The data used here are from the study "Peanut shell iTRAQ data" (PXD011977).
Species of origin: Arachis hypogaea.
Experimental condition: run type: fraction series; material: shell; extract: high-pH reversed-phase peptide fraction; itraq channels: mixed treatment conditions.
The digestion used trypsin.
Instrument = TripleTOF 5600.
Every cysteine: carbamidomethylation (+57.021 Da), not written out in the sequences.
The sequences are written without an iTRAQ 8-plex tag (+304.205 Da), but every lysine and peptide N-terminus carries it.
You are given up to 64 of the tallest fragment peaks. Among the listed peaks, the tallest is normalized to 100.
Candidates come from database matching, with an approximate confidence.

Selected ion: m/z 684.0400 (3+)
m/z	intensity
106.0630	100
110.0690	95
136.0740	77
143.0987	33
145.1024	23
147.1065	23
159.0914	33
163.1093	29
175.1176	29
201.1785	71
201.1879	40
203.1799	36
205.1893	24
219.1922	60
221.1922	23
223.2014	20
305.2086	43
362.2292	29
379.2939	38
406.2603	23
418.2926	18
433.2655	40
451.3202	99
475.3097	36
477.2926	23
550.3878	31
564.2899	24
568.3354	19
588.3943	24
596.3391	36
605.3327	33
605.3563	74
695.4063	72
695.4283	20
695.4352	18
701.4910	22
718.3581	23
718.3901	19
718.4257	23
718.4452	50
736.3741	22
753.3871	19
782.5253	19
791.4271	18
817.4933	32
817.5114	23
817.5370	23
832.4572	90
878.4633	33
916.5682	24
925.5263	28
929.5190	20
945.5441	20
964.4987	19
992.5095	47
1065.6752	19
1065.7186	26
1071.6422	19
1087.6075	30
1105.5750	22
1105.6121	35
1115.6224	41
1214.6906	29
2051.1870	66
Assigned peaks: 175.1176 is y1 +R | 791.4271 is y7 | 878.4633 is y8 +S | 992.5095 is y9 +N | 1105.5750 is y10 +L | 433.2655 is b1 +Q | 596.3391 is b2 +Y | 695.4063 is b3 +V | 832.4572 is b4 +H | 945.5441 is b5 +L | 929.5190 is b14-H2O 2+ | 568.3354 is a2 | 110.0690 is imm(H) | 136.0740 is imm(Y)
Top candidate: QYVHLLNSTLTATER
Confidence: confident
Also possible: n/a
Formula: C83[13C]7H148N25[15N]O28; Bond coverage: 9 of 14; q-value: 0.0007; Measured neutral mass: 2049.098 Da; Stretches of unproven order: T9-E14